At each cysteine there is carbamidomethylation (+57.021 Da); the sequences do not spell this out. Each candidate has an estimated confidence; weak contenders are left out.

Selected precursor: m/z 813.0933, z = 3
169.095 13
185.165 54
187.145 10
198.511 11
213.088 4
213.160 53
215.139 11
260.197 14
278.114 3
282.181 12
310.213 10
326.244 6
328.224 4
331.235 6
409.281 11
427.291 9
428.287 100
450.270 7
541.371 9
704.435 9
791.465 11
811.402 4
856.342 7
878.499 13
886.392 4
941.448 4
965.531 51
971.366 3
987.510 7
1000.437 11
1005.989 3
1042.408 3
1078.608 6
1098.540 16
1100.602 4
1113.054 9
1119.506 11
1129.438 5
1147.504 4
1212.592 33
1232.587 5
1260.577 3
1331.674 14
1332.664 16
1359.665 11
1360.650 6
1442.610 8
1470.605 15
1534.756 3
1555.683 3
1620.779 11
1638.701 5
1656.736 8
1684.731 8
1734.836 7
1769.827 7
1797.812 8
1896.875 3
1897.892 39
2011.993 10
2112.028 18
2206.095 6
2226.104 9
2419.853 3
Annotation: 260.197 is y2, 331.235 is y3, 428.287 is y4, 541.371 is y5, 704.435 is y6, 791.465 is y7, 878.499 is y8, 965.531 is y9, 1078.608 is y10, 1620.779 is y15, 1734.836 is y16, 1897.892 is y17, 1005.989 is y18^2, 2112.028 is y19, 1113.054 is y20^2, 213.160 is b2, 326.244 is b3, 427.291 is b4, 1098.540 is b10, 1212.592 is b11, 1359.665 is b12, 409.281 is b4-18, 185.165 is a2, 187.145 is LT-28 internal, 215.139 is LT internal, 278.114 is YN internal, 282.181 is LPA internal, 310.213 is LLT-18 internal, 328.224 is LLT internal
Call: VLLTIYNSGDNFLSSSYLPALK with a sodium ion in place of a proton (+21.982 Da) (unlocalised)
Match probability: 0.90

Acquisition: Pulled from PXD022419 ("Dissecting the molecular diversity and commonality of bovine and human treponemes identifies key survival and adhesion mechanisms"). The sample: organism: Treponema phagedenis; material: cell pellet. The protein sample was treated with trypsin for digestion. Data were collected on Q Exactive.